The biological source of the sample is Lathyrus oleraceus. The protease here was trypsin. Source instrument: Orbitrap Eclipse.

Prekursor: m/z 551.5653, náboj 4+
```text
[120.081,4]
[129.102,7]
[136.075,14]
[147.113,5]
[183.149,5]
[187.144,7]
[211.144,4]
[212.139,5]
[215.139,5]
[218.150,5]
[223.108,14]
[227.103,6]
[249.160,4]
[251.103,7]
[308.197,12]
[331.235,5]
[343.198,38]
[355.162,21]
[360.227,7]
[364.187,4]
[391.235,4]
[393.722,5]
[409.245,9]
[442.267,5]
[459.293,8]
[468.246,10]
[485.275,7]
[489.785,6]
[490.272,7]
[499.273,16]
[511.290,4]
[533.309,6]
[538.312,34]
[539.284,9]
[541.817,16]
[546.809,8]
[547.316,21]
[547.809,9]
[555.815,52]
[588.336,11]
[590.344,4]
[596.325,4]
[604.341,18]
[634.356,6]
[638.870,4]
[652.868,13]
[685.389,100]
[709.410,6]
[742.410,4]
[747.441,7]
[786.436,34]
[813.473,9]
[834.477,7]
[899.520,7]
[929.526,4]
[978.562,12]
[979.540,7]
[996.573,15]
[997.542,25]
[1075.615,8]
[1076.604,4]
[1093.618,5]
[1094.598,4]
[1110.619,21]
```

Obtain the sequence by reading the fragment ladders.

The precursor appears at m/z 551.5653 with charge 4+; its neutral mass is 2202.232 Da.

y ions, from the C-terminus, starting at water plus a proton (19.018):
y1 147.113: +128.095 = K
y2 218.150: +71.037 = A
y3 331.235: +113.085 = L/I
y4 459.293: +128.058 = Q
y5 588.336: +129.043 = E
y6 685.389: +97.053 = P
y7 786.436: +101.047 = T
y8 899.520: +113.084 = L/I
y9 996.573: +97.053 = P
y10 1093.618: +97.045 = P
Taking the last y ion from MH+ leaves 1109.62 = a stretch of undetermined residues

b fragments, read from the N-terminus, starting with one proton (1.007):
b(n) 533.309: +532.302 = a stretch of undetermined residues
b(n) 634.356: +101.047 = T
b(n) 747.441: +113.085 = L/I
b(n) 834.477: +87.036 = S
b(n) 997.542: +163.065 = Y
b(n) 1110.619: +113.077 = L/I

These singly charged ions give only part of the sequence: [gap 532.302]TLSYLPPLTPEQLAK. Each L may be isoleucine.

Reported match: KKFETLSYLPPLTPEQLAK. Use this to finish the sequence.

The gap of 532.302 is KKFE, calculated 532.301.
Calculated mass 2202.230 Da; observed 2202.232 Da.

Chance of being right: 99%
Labelled peaks: 147.113 -> y1+ | 218.150 -> y2+ | 331.235 -> y3+ | 459.293 -> y4+ | 588.336 -> y5+ | 685.389 -> y6+ | 343.198 -> y6++ | 786.436 -> y7+ | 393.722 -> y7++ | 899.520 -> y8+ | 996.573 -> y9+ | 1093.618 -> y10+ | 547.316 -> y10++ | 129.102 -> b2++ | 533.309 -> b4+ | 634.356 -> b5+ | 747.441 -> b6+ | 834.477 -> b7+ | 997.542 -> b8+ | 499.273 -> b8++ | 1110.619 -> b9+ | 555.815 -> b9++ | 604.341 -> b10++ | 652.868 -> b11++ | 709.410 -> b12++ | 442.267 -> y4-NH3+ | 978.562 -> y9-H2O+ | 489.785 -> y9-H2O++ | 1075.615 -> y10-H2O+ | 1076.604 -> y10-NH3+ | 538.312 -> y10-H2O++ | 490.272 -> b8-H2O++ | 546.809 -> b9-H2O++ | 183.149 -> internal LP-CO | 187.144 -> internal TL-CO | 211.144 -> internal LP | 215.139 -> internal TL | 223.108 -> internal SY-CO | 227.103 -> internal PE | 251.103 -> internal SY | 308.197 -> internal LPP | 355.162 -> internal PEQ | 364.187 -> internal LSY | 409.245 -> internal PPLT | 468.246 -> internal PEQL | 539.284 -> internal PEQLA | 120.081 -> imm(F) | 136.075 -> imm(Y)